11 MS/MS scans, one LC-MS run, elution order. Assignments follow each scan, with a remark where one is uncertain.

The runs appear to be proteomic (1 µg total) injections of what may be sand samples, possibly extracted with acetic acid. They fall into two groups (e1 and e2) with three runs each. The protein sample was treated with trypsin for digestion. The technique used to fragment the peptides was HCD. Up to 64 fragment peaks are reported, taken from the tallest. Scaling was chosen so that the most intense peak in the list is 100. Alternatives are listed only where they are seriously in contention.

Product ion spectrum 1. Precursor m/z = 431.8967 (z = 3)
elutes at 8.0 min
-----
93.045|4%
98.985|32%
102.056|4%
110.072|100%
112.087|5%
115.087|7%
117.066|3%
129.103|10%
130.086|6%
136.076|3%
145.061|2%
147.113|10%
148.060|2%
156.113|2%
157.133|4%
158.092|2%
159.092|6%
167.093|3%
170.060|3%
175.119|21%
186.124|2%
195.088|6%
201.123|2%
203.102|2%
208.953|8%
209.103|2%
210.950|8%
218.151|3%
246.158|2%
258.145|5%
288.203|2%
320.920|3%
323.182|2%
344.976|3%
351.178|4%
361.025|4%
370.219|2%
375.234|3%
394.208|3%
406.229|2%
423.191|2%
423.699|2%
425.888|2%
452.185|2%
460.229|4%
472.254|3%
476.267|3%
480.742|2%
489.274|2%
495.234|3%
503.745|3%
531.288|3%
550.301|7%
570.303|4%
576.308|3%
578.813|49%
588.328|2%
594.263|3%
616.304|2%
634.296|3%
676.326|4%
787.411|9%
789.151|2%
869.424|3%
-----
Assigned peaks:
| m/z | ion |
|---|---|
| 175.119 | y1+ +R |
| 288.203 | y2+ +L |
| 375.234 | y3+ +S |
| 489.274 | y4+ +N |
| 576.308 | y5+ +S |
| 787.411 | y7+ +PN |
| 394.208 | y7++ |
| 472.254 | y8++ +R |
| 550.301 | y10++ +GV |
| 578.813 | y11++ +G |
| 195.088 | b2+ +HG |
| 351.178 | b4+ +GV |
| 460.229 | b9++ |
| 503.745 | b10++ +S |
| 158.092 | y1-NH3+ |
| 570.303 | y11-NH3++ |
| 495.234 | b10-NH3++ |
| 167.093 | a2+ |
| 323.182 | a4+ |
| 201.123 | SL internal |
| 370.219 | GGVR internal |
| 110.072 | H immonium |
| 112.087 | R-NH3 immonium |
Possible sequences: {"HGGVRPNSNSLR": "very high, 99%"}
Mods: none
Formula: C52H88N22O17
Calculated monoisotopic mass: 1292.6698 Da
Intensity explained: 58%

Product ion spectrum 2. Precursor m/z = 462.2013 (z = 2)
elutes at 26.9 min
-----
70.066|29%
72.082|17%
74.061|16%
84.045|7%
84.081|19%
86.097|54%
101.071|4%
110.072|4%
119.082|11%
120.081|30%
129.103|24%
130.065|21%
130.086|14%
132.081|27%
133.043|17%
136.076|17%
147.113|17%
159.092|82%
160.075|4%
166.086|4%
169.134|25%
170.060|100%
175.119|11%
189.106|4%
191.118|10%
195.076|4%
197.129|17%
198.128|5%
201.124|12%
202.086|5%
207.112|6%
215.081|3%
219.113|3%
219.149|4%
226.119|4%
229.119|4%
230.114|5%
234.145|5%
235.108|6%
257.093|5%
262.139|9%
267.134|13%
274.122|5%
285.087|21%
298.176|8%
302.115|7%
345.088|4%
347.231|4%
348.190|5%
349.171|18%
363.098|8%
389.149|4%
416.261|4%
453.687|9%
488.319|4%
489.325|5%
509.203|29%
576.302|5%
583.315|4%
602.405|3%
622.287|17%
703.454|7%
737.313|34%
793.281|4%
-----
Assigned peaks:
| m/z | ion |
|---|---|
| 147.113 | y1+ +K |
| 262.139 | y2+ +D |
| 349.171 | y3+ +S |
| 509.203 | y4+ +C[+57.0215] |
| 622.287 | y5+ +I |
| 737.313 | y6+ +D |
| 302.115 | b2+ +WD |
| 129.103 | y1-H2O+ |
| 130.086 | y1-NH3+ |
| 274.122 | a2+ |
| 453.687 | parent-NH3++ |
| 345.088 | C[+57.0215]SD-H2O internal |
| 363.098 | C[+57.0215]SD internal |
| 389.149 | DIC[+57.0215] internal |
| 84.081 | K-NH3 immonium |
| 86.097 | L/I immonium |
| 133.043 | C(cam) immonium |
| 159.092 | W immonium |
Possible sequences: {"WDIC[+57.0215]SDK": "very high, 99%"}
Mods: carbamidomethylation on C4
Formula: C39H58N10O14S
Calculated monoisotopic mass: 922.3855 Da
Intensity explained: 42%

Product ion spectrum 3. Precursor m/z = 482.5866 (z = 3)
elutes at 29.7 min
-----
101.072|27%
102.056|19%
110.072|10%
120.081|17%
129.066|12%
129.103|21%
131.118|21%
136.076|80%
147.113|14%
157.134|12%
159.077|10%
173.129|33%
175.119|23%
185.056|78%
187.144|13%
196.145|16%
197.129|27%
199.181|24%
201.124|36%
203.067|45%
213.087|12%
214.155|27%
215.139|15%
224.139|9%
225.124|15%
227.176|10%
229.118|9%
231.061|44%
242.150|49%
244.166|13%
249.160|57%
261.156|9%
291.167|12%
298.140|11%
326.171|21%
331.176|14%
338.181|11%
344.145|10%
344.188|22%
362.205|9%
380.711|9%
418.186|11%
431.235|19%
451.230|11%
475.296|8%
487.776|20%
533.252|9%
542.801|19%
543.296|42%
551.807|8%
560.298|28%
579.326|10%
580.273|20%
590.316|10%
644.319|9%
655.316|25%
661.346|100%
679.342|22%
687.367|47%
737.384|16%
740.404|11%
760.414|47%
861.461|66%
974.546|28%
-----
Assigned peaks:
| m/z | ion |
|---|---|
| 147.113 | y1+ +K |
| 244.166 | y2+ +P |
| 560.298 | y4+ +C[+57.0215]R |
| 661.346 | y5+ +T |
| 331.176 | y5++ |
| 760.414 | y6+ +V |
| 380.711 | y6++ |
| 861.461 | y7+ +T |
| 431.235 | y7++ |
| 974.546 | y8+ +L |
| 487.776 | y8++ |
| 551.807 | y9++ +Q |
| 231.061 | b2+ +DD |
| 344.145 | b3+ +L |
| 129.103 | y1-H2O+ |
| 644.319 | y5-NH3+ |
| 542.801 | y9-H2O++ |
| 543.296 | y9-NH3++ |
| 203.067 | a2+ |
| 418.186 | TC[+57.0215]R internal |
| 101.072 | Q immonium |
Possible sequences: {"DDLQLTVTC[+57.0215]RPK": "very high, 99%"}
Mods: carbamidomethylation on C9
Formula: C60H104N18O21S
Calculated monoisotopic mass: 1444.7344 Da
Intensity explained: 39%

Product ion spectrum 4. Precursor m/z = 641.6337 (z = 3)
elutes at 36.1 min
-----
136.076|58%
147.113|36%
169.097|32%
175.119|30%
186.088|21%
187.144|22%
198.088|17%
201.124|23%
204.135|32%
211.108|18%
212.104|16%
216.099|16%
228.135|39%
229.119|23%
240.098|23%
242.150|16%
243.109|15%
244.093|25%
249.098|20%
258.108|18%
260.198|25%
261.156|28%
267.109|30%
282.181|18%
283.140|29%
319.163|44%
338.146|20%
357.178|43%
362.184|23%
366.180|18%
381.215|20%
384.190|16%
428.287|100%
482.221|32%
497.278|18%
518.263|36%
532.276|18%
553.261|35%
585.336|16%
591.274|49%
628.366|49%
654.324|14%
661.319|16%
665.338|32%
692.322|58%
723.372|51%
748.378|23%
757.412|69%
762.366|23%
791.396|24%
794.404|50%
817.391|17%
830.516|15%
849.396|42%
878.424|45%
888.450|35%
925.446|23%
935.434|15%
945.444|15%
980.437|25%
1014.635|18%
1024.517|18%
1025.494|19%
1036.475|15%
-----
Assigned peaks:
| m/z | ion |
|---|---|
| 147.113 | y1+ +K |
| 260.198 | y2+ +L |
| 428.287 | y4+ +PA |
| 628.366 | y6+ +AE |
| 757.412 | y7+ +E |
| 888.450 | y8+ +M |
| 186.088 | b3+ +GAG |
| 243.109 | b4+ +G |
Possible sequences: {"GAGGFGSTGQNTMEAEPALK": "high, 90%"}
Mods: none
Formula: C80H127N23O30S
Calculated monoisotopic mass: 1921.8840 Da
Intensity explained: 19%
Probably mixed in: VQTSVPANTFSVTGSADNK (3+), giving b2+ 228.135, y2+ 261.156, y6+ 591.274, y7+ 692.322, y9+ 878.424, y10+ 1025.494

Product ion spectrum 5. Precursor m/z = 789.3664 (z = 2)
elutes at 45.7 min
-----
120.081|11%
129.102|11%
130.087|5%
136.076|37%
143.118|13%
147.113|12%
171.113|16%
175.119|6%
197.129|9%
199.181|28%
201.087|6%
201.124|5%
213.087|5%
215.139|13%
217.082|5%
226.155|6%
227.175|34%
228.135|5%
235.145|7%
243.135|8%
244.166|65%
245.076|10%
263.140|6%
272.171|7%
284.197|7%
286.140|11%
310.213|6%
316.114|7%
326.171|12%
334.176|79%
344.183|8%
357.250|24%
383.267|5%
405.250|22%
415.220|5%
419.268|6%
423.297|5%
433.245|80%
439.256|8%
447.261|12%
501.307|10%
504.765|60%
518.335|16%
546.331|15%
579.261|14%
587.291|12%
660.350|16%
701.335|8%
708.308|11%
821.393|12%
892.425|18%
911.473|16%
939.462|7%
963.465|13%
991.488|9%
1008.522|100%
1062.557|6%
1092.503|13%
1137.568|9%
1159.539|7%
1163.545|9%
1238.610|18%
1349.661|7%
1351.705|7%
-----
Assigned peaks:
| m/z | ion |
|---|---|
| 147.113 | y1+ +K |
| 579.261 | y5+ |
| 708.308 | y6+ +E |
| 821.393 | y7+ +L |
| 892.425 | y8+ +A |
| 963.465 | y9+ +A |
| 1092.503 | y10+ +E |
| 1163.545 | y11+ +A |
| 171.113 | b2+ +GL |
| 286.140 | b3+ +D |
| 129.102 | y1-H2O+ |
| 130.087 | y1-NH3+ |
| 143.118 | a2+ |
Possible sequences: {"GLDEAEAALESEESK": "high, 90%"}
Mods: none
Formula: C64H104N16O30
Calculated monoisotopic mass: 1576.7104 Da
Intensity explained: 15%

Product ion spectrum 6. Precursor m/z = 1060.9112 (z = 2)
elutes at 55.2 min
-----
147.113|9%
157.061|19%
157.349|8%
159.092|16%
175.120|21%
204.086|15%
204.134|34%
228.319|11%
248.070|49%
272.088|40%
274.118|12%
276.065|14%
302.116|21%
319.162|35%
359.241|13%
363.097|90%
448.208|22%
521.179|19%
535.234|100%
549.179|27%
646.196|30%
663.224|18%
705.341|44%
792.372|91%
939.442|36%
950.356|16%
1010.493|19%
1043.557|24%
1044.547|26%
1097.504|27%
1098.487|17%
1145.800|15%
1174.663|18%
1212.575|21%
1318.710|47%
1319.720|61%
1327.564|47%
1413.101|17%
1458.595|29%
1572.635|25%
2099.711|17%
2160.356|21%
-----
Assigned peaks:
| m/z | ion |
|---|---|
| 147.113 | y1+ +K |
| 204.134 | y2+ +G |
| 319.162 | y3+ +D |
| 448.208 | y4+ +E |
| 535.234 | y5+ +S |
| 705.341 | y7+ +GI |
| 792.372 | y8+ +S |
| 939.442 | y9+ +F |
| 1010.493 | y10+ +A |
| 1097.504 | y11+ +S |
| 1327.564 | y13+ +DD |
| 1458.595 | y14+ +M |
| 1572.635 | y15+ +N |
| 248.070 | b2+ +SC[+57.0215] |
| 363.097 | b3+ +D |
| 549.179 | b4+ +W |
| 663.224 | b5+ +N |
| 646.196 | b5-NH3+ |
| 521.179 | a4+ |
| 274.118 | DW-CO internal |
| 276.065 | C[+57.0215]D internal |
| 302.116 | DW internal |
| 159.092 | W immonium |
Possible sequences: {"SC[+57.0215]DWNMDDSAFSGISEDGK": "very high, 99%"}
Mods: carbamidomethylation on C2
Formula: C86H125N23O36S2
Calculated monoisotopic mass: 2119.8099 Da
Intensity explained: 66%

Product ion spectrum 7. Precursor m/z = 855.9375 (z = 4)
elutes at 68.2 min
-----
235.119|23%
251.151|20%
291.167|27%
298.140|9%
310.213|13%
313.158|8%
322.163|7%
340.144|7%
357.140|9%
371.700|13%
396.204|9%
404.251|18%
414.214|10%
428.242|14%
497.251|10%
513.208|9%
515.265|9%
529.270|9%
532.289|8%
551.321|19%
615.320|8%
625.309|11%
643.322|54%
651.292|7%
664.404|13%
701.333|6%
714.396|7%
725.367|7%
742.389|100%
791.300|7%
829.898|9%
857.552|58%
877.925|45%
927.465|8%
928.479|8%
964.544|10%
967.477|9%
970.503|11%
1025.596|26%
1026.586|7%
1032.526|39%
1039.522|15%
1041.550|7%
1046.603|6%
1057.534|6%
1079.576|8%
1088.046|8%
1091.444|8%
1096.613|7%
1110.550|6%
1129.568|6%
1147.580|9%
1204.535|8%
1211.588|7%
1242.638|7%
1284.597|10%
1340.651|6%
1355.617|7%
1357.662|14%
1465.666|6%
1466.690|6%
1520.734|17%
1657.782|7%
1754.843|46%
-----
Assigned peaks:
| m/z | ion |
|---|---|
| 291.167 | y3+ +SGK |
| 404.251 | y4+ +L |
| 551.321 | y5+ +F |
| 664.404 | y6+ +L |
| 964.544 | y9+ +SNV |
| 1079.576 | y10+ +D |
| 1242.638 | y11+ +Y |
| 1520.734 | y13+ +YD |
| 1657.782 | y14+ +H |
| 1754.843 | y15+ +P |
| 877.925 | y15++ |
| 927.465 | y16++ +V |
| 251.151 | b2+ +HI |
| 414.214 | b3+ +Y |
| 515.265 | b4+ +T |
| 643.322 | b5+ +Q |
| 322.163 | b5++ |
| 742.389 | b6+ +V |
| 371.700 | b6++ |
| 428.242 | b7++ +I |
| 970.503 | b8+ +D |
| 1057.534 | b9+ +S |
| 529.270 | b9++ |
| 615.320 | b11++ +AT |
| 1032.526 | b18++ |
| 1088.046 | y19-NH3++ |
| 396.204 | b3-H2O+ |
| 497.251 | b4-H2O+ |
| 625.309 | b5-H2O+ |
| 313.158 | b5-H2O++ |
| 725.367 | b6-NH3+ |
| 1039.522 | b9-H2O+ |
| 1110.550 | b10-H2O+ |
| 1340.651 | b12-NH3+ |
| 714.396 | a6+ |
| 235.119 | PH internal |
| 310.213 | PLV internal |
| 513.208 | PHYD internal |
| 791.300 | PHYDYD internal |
Possible sequences: {"HIYTQVIDSATQPLVPHYDYDSNVLFLSGK": "very high, 99%"}
Mods: none
Formula: C157H234N38O48
Calculated monoisotopic mass: 3419.7038 Da
Intensity explained: 72%

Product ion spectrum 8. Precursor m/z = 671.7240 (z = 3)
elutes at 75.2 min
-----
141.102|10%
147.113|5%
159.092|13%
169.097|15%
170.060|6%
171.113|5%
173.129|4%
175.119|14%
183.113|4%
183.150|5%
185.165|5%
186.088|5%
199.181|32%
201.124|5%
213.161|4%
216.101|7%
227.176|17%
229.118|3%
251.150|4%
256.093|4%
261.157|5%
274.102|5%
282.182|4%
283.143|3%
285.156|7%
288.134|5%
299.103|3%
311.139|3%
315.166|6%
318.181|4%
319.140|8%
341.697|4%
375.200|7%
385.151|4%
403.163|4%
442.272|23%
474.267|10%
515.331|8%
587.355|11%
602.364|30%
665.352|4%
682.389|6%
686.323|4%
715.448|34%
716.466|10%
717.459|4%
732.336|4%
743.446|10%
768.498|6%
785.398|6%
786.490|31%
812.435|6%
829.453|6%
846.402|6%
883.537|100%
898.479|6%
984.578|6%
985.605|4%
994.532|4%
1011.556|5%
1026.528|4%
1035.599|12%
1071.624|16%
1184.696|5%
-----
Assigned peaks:
| m/z | ion |
|---|---|
| 175.119 | y1+ +R |
| 515.331 | y4+ +NLI |
| 602.364 | y5+ +S |
| 715.448 | y6+ +L |
| 786.490 | y7+ +A |
| 883.537 | y8+ +P |
| 442.272 | y8++ |
| 984.578 | y9+ +T |
| 1071.624 | y10+ +S |
| 1184.696 | y11+ +L |
| 227.176 | b2+ +LI |
| 682.389 | b7+ |
| 829.453 | b8+ +F |
| 812.435 | b8-NH3+ |
| 1011.556 | b10-H2O+ |
| 199.181 | a2+ |
| 141.102 | PA-CO internal |
| 169.097 | PA internal |
| 173.129 | LS-CO internal |
| 183.113 | LS-H2O internal |
| 185.165 | IV-CO internal |
| 186.088 | GQ internal |
| 201.124 | LS internal |
| 213.161 | IV internal |
| 282.182 | PAL internal |
| 285.156 | VGQ internal |
| 315.166 | LSN internal |
| 318.181 | GFL internal |
| 319.140 | NGF internal |
Possible sequences: {"LIVGQNGFLSTPALSNLIR": "very high, 99%"}
Mods: none
Formula: C91H153N25O26
Calculated monoisotopic mass: 2012.1419 Da
Intensity explained: 68%

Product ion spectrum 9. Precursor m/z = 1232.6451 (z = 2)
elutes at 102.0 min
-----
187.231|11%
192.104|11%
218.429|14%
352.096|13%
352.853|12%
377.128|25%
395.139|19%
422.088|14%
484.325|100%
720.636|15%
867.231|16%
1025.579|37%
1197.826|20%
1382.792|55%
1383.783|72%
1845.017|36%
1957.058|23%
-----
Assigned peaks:
| m/z | ion |
|---|---|
| 484.325 | y4+ |
| 1025.579 | y9+ |
| 1382.792 | y12+ +PFL |
| 1957.058 | y18+ |
| 395.139 | b3+ +FC[+57.0215]S |
| 377.128 | b3-H2O+ |
| 1383.783 | y12+ M+1 |
Possible sequences: {"FC[+57.0215]SILGADFAPFLPVVMDPVLR": "low, 60%"}

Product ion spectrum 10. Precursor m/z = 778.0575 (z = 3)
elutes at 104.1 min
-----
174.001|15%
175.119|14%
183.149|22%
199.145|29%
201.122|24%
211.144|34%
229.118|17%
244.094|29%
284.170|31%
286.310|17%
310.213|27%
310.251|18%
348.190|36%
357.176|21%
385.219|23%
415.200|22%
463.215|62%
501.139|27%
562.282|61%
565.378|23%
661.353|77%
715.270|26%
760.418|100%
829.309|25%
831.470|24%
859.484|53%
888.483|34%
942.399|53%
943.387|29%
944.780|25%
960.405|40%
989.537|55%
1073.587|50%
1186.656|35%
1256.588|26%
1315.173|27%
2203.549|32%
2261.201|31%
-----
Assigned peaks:
| m/z | ion |
|---|---|
| 348.190 | y3+ +NSK |
| 463.215 | y4+ +D |
| 562.282 | y5+ +V |
| 661.353 | y6+ +V |
| 760.418 | y7+ +V |
| 859.484 | y8+ +V |
| 1073.587 | y10+ +DV |
| 1186.656 | y11+ +L |
| 960.405 | b9+ |
| 501.139 | b5-H2O+ |
| 715.270 | b7-H2O+ |
| 829.309 | b8-H2O+ |
| 942.399 | b9-H2O+ |
| 943.387 | b9-NH3+ |
| 199.145 | VV internal |
| 201.122 | DL-CO internal |
| 229.118 | DL internal |
Possible sequences: {"EC[+57.0215]GGDLTNLWLDVVVVVDNSK": "high, 90%"}
Mods: carbamidomethylation on C2
Formula: C101H162N26O35S
Calculated monoisotopic mass: 2331.1417 Da
Intensity explained: 58%

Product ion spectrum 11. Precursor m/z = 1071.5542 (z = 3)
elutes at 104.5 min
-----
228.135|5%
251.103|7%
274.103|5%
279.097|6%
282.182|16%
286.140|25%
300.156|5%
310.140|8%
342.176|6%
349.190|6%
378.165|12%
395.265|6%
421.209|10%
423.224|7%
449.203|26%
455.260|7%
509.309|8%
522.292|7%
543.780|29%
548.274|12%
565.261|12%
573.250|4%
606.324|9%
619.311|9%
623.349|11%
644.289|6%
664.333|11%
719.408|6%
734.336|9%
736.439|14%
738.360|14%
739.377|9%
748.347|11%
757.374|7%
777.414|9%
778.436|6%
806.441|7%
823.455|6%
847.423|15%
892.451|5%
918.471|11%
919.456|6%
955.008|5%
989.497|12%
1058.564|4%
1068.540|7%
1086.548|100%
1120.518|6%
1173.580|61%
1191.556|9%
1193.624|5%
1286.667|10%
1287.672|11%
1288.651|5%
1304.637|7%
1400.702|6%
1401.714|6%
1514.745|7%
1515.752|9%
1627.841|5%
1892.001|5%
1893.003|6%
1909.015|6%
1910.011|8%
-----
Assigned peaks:
| m/z | ion |
|---|---|
| 349.190 | y3+ +MAK |
| 565.261 | y5+ +TD |
| 664.333 | y6+ +V |
| 777.414 | y7+ +I |
| 892.451 | y8+ +D |
| 989.497 | y9+ +P |
| 1086.548 | y10+ +P |
| 543.780 | y10++ |
| 1173.580 | y11+ +S |
| 1286.667 | y12+ +L |
| 1400.702 | y13+ +N |
| 1514.745 | y14+ +N |
| 1627.841 | y15+ +L |
| 1909.015 | y18+ +PAI |
| 955.008 | y18++ |
| 286.140 | b3+ +AVD |
| 449.203 | b4+ +Y |
| 548.274 | b5+ +V |
| 619.311 | b6+ +A |
| 734.336 | b7+ +D |
| 847.423 | b8+ +L |
| 918.471 | b9+ +A |
| 1120.518 | b11+ +SD |
| 1191.556 | b12+ +A |
| 1304.637 | b13+ +L |
| 1068.540 | y10-H2O+ |
| 1892.001 | y18-NH3+ |
| 1288.651 | y25-H2O++ |
| 421.209 | a4+ |
| 228.135 | LN internal |
| 251.103 | DY-CO internal |
| 274.103 | ASD internal |
| 279.097 | DY internal |
| 282.182 | ALP internal |
| 300.156 | ADL internal |
| 310.140 | PPD internal |
| 342.176 | LNN internal |
| 378.165 | VDY internal |
| 395.265 | LPAI internal |
| 423.224 | PPDI internal |
| 455.260 | ILNN internal |
| 509.309 | PAILN internal |
| 522.292 | PPDIV internal |
| 623.349 | PAILNN internal |
| 1287.672 | y12+ M+1 |
| 1401.714 | y13+ M+1 |
| 1515.752 | y14+ M+1 |
| 1893.003 | y18-NH3+ M+1 |
| 1910.011 | y18+ M+1 |
Possible sequences: {"AVDYVADLASDALPAILNNLSPPDIVTDMAK": "very high, 99%"}
Mods: none
Formula: C142H230N34O48S
Calculated monoisotopic mass: 3211.6322 Da
Intensity explained: 84%